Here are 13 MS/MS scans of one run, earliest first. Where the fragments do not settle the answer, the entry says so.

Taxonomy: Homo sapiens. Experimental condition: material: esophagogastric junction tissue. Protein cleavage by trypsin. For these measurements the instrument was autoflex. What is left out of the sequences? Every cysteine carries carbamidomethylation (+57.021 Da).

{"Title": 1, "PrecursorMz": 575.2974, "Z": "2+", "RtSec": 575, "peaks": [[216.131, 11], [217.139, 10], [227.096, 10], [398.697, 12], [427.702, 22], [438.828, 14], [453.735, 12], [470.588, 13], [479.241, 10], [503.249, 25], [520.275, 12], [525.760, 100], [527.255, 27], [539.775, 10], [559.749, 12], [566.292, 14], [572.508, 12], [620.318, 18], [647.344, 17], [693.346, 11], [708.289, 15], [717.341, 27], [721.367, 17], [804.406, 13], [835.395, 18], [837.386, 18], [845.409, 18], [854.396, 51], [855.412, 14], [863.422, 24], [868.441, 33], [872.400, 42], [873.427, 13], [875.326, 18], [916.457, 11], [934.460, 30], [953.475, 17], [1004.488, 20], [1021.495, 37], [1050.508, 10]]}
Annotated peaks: y(10)^2 at 525.760, y(8) at 854.396, b(9) at 934.460, y(7) at 717.341, y(5) at 503.249, b(8) at 863.422, y(8)^2 at 427.702, y(8)-NH3 at 837.386, b(8)-H2O at 845.409, y(9) at 953.475, b(6) at 647.344, p-H2O^2 at 566.292, y(2) at 216.131, b(9)-H2O at 916.457, y(10) at 1050.508
Peptide call: VPVHDVTDAS[Dehydrated]K
ID confidence: 75%
Alternatives: VPVHDVT[Dehydrated]DASK (5%); something unlisted (20%)
Positional isomers that this scan does not fully resolve.

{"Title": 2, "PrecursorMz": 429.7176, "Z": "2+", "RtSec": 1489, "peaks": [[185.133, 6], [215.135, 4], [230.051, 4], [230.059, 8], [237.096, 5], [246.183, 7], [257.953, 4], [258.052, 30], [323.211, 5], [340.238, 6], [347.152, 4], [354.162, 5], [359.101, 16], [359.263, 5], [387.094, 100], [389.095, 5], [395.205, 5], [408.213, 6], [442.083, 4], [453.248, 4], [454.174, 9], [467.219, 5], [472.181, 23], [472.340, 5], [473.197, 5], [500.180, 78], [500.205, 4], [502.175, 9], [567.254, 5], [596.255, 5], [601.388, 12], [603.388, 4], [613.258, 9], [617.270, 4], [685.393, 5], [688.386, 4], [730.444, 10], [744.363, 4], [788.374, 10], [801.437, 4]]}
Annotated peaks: -
Peptide call: not identified

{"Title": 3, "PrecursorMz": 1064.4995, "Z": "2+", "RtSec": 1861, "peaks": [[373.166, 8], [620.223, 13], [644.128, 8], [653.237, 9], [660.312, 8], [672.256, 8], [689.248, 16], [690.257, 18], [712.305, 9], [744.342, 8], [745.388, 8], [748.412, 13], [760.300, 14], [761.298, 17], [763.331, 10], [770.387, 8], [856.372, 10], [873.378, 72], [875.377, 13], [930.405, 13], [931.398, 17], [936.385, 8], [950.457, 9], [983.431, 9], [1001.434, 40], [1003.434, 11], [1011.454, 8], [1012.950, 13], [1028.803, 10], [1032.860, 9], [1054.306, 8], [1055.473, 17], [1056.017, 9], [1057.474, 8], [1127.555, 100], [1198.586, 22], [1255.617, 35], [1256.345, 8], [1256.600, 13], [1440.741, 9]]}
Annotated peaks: y(11) at 1127.555, b(8) at 873.378, b(10) at 1001.434, y(13) at 1255.617, y(12) at 1198.586, b(7) at 760.300, b(9) at 930.405, b(10)-H2O at 983.431, y(6) at 660.312, y(7)-NH3 at 744.342
Peptide call: EEETEAAIGAPPTATEGPETK
ID confidence: 90%
Alternatives: none in contention

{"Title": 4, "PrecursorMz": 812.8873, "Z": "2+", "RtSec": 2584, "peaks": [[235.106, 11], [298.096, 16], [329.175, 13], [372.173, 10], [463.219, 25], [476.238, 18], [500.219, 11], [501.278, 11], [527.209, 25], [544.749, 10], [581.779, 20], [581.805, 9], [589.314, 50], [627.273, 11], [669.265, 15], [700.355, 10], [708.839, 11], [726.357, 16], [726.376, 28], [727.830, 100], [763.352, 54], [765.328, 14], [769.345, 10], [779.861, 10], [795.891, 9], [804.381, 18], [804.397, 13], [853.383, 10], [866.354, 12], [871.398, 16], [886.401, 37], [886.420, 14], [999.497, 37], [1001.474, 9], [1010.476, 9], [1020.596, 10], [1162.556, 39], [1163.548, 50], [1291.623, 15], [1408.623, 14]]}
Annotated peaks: y(11)^2 at 727.830, y(12)^2 at 763.352, y(5) at 589.314, y(9) at 1162.556, y(8) at 999.497, y(7) at 886.401, y(6) at 726.376, internal-AYEY at 527.209, b(4) at 463.219, y(9)^2 at 581.779, y(4) at 476.238, p-NH3^2 at 804.381, internal-CH at 298.096, y(10) at 1291.623, internal-AY at 235.106
Peptide call: VAYEYLCHLEEAK
ID confidence: 99%
Alternatives: none in contention

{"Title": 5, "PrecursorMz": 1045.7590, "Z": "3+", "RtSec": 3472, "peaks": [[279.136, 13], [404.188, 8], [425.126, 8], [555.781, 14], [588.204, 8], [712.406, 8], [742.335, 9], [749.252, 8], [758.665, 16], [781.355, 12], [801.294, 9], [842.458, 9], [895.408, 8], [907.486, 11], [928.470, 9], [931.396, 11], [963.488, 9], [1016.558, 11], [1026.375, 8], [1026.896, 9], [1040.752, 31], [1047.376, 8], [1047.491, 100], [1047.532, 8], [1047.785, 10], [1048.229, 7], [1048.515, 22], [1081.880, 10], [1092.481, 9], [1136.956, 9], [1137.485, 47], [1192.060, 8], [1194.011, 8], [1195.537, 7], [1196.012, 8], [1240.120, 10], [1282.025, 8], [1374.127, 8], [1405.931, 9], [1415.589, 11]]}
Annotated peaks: y(14)^2 at 931.396, y(19)^2 at 1194.011, b(5) at 749.252
Peptide call: FCDYYNPEGQCEWHYQPCGVPCLR
ID confidence: 30%
Alternatives: something unlisted (70%)

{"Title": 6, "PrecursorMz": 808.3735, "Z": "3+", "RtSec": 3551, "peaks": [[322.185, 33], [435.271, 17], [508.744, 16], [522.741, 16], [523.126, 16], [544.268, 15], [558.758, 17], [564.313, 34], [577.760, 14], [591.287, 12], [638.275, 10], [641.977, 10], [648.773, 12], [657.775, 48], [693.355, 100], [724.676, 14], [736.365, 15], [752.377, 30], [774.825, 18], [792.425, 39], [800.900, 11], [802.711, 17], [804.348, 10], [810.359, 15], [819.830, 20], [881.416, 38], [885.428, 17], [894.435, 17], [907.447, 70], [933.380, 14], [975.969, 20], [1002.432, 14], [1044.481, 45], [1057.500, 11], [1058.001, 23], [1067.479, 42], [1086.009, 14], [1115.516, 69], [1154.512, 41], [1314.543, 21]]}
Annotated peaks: b(17)^2 iso1 at 1058.001, b(16)^2 at 975.969, b(15)-H2O^2 at 885.428, p-NH3^3 at 802.711, b(15)^2 at 894.435, b(12)^2 at 736.365, b(18)^2 at 1086.009, b(17)^2 at 1057.500
Peptide call: HVNIDHLHVGWYQSTYYGSF
ID confidence: 85%
Alternatives: something unlisted (15%)

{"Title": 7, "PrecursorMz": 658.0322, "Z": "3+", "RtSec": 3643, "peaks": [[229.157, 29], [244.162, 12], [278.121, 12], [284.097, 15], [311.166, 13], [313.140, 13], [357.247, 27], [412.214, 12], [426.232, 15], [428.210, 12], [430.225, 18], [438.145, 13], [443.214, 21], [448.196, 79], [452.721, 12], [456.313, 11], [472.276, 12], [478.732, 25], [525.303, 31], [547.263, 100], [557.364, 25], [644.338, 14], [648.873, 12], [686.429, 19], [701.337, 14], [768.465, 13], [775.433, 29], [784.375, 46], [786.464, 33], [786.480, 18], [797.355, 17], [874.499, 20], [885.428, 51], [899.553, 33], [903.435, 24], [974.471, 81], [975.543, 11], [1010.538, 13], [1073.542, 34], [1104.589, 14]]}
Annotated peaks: b(4) at 547.263, b(9) at 974.471, b(3) at 448.196, b(8)-H2O at 885.428, b(7)-H2O at 784.375, b(10) at 1073.542, y(8) at 899.553, y(2) at 229.157, y(3) at 357.247, b(9)-H2O^2 at 478.732, y(5) at 557.364, b(8) at 903.435, b(8)-H2O^2 at 443.214, y(7) at 786.480, internal-TQTV at 430.225, b(6) at 701.337, b(12)^2 at 644.338, y(7)-H2O at 768.465, internal-PGTTA at 428.210, y(4) at 456.313
Peptide call: YHFVPGTTAVLTQTVKPL
ID confidence: 99%
Alternatives: none in contention

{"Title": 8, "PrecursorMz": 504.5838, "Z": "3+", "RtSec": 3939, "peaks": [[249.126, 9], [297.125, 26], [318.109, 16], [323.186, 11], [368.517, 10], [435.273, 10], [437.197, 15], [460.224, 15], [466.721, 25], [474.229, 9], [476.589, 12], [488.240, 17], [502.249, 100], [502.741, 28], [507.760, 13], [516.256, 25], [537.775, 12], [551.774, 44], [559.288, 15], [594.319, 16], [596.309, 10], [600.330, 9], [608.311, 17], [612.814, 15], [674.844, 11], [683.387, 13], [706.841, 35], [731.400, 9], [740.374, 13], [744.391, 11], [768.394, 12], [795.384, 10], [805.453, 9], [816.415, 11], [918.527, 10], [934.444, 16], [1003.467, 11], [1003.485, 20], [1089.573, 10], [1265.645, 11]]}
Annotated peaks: internal-NHLH at 502.249, b(10)^2 at 551.774, y(12)^2 at 706.841, y(2) at 297.125, b(9)^2 at 516.256, b(11)^2 at 608.311, internal-GME at 318.109, y(10)^2 at 612.814, internal-LHAL at 435.273
Peptide call: VGMEINHLHALFM
ID confidence: 99%
Alternatives: none in contention

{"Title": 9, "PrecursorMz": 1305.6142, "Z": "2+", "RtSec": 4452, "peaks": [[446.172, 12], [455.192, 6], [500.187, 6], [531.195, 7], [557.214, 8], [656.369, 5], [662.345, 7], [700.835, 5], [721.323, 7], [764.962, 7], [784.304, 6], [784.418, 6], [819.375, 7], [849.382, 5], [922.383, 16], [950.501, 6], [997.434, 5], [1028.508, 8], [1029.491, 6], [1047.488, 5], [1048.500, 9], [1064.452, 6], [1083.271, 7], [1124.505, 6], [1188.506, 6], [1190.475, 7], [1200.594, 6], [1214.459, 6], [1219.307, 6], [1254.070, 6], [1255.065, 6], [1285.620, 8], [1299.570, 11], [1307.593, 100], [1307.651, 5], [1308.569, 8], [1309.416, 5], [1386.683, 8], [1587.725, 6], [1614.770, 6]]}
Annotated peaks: b(10) at 1124.505, y(11) at 1188.506, y(15) at 1614.770
Peptide call: CVGHALEVEEALLCMDGAGPPDLR isolated at M+1
ID confidence: 60%
Alternatives: QKGTNVCAVANGGCQQLCLYRGR (10%); something unlisted (30%)
Different peptides fit this precursor.

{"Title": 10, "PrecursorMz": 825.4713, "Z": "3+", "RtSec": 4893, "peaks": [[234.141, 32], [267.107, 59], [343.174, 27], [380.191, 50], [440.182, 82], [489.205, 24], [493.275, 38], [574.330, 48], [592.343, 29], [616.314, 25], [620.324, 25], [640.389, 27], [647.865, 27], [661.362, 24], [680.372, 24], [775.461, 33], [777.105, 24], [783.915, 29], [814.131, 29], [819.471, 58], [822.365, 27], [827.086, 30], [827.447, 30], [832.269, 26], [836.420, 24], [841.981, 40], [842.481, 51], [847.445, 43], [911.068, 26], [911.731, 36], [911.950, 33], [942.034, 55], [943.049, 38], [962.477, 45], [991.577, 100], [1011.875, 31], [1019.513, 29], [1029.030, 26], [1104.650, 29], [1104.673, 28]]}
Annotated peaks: y(18)^2 at 991.577, b(2) at 267.107, p-H2O^3 at 819.471, y(17)^2 at 942.034, y(15)^2 iso1 at 842.481, b(3) at 380.191, b(5)-H2O at 574.330, y(15)^2 at 841.981, b(4) at 493.275, y(20)^2 at 1104.650, b(5) at 592.343, b(6)-H2O at 661.362, y(12)^2 at 680.372
Peptide call: EHLLVSIPLLINHLQAESIVVH
ID confidence: 90%
Alternatives: none in contention

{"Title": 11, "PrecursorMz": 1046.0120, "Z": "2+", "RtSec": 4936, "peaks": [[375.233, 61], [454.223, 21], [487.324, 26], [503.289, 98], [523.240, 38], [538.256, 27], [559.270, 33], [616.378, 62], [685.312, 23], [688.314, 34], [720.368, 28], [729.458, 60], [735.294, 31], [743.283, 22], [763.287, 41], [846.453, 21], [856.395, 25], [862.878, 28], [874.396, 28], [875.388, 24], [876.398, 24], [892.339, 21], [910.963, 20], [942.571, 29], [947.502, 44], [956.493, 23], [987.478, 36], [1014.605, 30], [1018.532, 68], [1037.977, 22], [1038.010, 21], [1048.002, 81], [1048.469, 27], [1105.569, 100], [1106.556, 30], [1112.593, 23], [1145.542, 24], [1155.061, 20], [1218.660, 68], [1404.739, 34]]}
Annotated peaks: y(4) at 503.289, y(5) at 616.378, y(3) at 375.233, y(6) at 729.458, b(7) at 763.287, a(7) at 735.294, y(8) at 942.571, b(8) at 892.339
Peptide call: SCSEEGLEDAANVLLQLSR
ID confidence: 85%
Alternatives: something unlisted (15%)

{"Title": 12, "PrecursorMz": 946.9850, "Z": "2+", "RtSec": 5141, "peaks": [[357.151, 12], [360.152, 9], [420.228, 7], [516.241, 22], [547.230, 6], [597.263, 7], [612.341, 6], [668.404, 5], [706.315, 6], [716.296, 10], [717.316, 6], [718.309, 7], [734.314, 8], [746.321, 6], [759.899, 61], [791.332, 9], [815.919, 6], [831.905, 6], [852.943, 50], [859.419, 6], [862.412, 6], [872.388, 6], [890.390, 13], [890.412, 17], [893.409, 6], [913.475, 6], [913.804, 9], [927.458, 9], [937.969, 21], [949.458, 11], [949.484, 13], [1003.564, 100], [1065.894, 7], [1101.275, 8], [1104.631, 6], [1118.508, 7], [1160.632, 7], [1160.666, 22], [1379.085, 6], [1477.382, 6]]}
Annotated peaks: y(9) at 1003.564, y(14)^2 at 759.899, y(15)^2 at 852.943, internal-PDFGV at 516.241, p-H2O^2 at 937.969, b(8) at 890.412, b(3)-H2O at 357.151, b(6)-H2O at 716.296, b(7) at 791.332, b(6) at 734.314, a(6) at 706.315, a(8) at 862.412, b(8)-H2O at 872.388
Peptide call: TSWPDFGVPFTPIGMLK
ID confidence: 90%
Alternatives: none in contention

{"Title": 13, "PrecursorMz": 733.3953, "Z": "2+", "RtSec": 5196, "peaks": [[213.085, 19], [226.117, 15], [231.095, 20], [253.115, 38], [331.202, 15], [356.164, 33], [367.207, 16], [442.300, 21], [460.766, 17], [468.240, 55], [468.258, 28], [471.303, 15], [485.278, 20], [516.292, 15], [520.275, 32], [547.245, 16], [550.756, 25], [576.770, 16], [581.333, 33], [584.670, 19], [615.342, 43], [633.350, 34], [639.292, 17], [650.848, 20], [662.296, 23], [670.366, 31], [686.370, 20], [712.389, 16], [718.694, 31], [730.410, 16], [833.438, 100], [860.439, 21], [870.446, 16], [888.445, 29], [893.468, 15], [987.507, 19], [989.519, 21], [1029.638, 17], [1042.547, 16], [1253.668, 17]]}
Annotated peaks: y(7) at 833.438, internal-PQEL at 468.240, b(6)-H2O at 615.342, y(2) at 253.115, b(6) at 633.350, b(9) at 987.507, b(7) at 730.410, b(7)-H2O at 712.389
Peptide call: LVSIGYPQELLSF
ID confidence: 75%
Alternatives: something unlisted (25%)